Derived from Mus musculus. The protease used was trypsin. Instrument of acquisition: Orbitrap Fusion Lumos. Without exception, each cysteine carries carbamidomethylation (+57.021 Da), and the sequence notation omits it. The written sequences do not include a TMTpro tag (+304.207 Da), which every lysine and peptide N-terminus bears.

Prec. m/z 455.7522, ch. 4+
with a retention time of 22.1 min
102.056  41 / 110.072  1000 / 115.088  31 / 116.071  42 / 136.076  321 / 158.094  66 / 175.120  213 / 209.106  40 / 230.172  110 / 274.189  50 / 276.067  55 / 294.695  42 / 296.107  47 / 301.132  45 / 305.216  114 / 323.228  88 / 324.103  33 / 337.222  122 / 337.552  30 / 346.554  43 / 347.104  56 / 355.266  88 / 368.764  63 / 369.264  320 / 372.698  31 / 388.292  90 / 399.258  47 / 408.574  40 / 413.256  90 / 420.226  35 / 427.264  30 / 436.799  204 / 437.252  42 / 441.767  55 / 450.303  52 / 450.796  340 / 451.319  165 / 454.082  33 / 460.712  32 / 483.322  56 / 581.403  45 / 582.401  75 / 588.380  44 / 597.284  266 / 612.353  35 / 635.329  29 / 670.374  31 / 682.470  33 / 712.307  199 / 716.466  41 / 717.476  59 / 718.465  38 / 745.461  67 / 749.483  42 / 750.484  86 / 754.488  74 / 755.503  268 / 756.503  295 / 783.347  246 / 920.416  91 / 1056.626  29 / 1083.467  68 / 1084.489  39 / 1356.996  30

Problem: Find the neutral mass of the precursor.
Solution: 1818.980 Da [(m/z − 1.00728) × 4].

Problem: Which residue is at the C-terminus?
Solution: Arginine, i.e. R.

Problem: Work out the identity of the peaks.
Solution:
m/z 110.07: Imm-H
m/z 136.08: Imm-Y
m/z 158.09: y1-NH3
m/z 175.12: y1
m/z 209.11: internal HA
m/z 274.19: y2
m/z 276.07: internal DC
m/z 296.11: internal CY-CO
m/z 301.13: internal YH
m/z 305.22: whole tag
m/z 324.10: internal CY
m/z 346.55: b3 3+
m/z 347.10: internal ADC
m/z 369.26: b1 2+
m/z 408.57: b5 3+
m/z 420.23: y3-NH3
m/z 437.25: y3
m/z 450.80: b2 2+
m/z 460.71: y7 2+
m/z 597.28: y4
m/z 612.35: b5 2+
m/z 712.31: y5
m/z 783.35: y6
m/z 920.42: y7
m/z 1083.47: y8

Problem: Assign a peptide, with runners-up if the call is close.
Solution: KYHADCYVR
How sure: 0.99

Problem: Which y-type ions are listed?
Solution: y1, y2, y3, y4, y5, y6, y7 and y8.

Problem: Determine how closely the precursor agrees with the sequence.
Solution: The expected m/z is 455.7497, making the error +5.5 ppm.

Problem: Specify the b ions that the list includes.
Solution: b1, b2, b3 and b5.

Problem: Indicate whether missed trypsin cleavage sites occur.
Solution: Yes, 1: after K1.